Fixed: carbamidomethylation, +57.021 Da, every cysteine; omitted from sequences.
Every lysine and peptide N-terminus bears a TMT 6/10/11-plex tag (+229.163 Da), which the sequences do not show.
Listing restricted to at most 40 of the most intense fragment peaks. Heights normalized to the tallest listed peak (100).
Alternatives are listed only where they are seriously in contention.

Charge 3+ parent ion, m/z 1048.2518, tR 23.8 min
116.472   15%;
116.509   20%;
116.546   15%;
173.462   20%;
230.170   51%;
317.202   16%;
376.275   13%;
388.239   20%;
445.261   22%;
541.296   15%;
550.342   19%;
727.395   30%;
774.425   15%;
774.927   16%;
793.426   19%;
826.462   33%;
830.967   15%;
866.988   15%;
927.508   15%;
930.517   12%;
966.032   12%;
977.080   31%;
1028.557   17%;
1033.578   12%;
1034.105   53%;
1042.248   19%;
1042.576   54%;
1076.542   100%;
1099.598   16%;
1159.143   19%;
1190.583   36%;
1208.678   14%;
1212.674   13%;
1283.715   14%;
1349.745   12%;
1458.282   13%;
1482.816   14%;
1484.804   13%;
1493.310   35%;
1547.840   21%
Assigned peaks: {"y1": 376.275, "y3": 550.342, "y5": 793.426, "y8": 1076.542, "y9": 1190.583, "y10": 1547.840, "y10++": 774.425, "y11++": 830.967, "y14++": 930.517, "y15++": 966.032, "y19++": 1159.143, "y20++": 1208.678, "y23++": 1349.745, "b1": 317.202, "b2": 388.239, "b3": 445.261, "b6": 727.395, "b7": 826.462, "b8": 927.508, "b9": 1028.557, "b10": 1099.598, "b11": 1212.674, "b12": 1283.715, "b15": 1482.816, "b17++": 977.080, "b18++": 1034.105, "precursor-H2O+++": 1042.248, "precursor-NH3+++": 1042.576, "cleaved tag": 230.170, "y10++ iso1": 774.927}
Proposed sequence: SAGPGQVTTALAGAAIKNPGENESSK
Estimated confidence: 99%
Chemical formula: C126[13C]12H231N34[15N]3O45; Bonds covered: 17 of 25; Protein: Golgi-associated RAB2 interactor protein 3 (GARIN3, Q8TC56); Organism: Homo sapiens; Precursor neutral mass: 3141.734 Da; Residues whose order the peaks leave open: P4-Q6, G13-A15, P19-E21, N22-E23

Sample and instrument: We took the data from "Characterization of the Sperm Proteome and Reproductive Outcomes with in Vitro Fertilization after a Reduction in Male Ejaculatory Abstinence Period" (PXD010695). Sample organism: Homo sapiens. Sample details: material: sperm from semen; clinical group: normal. Proteolysis was carried out with trypsin. Fragmentation was carried out by HCD, with Orbitrap Fusion as the instrument.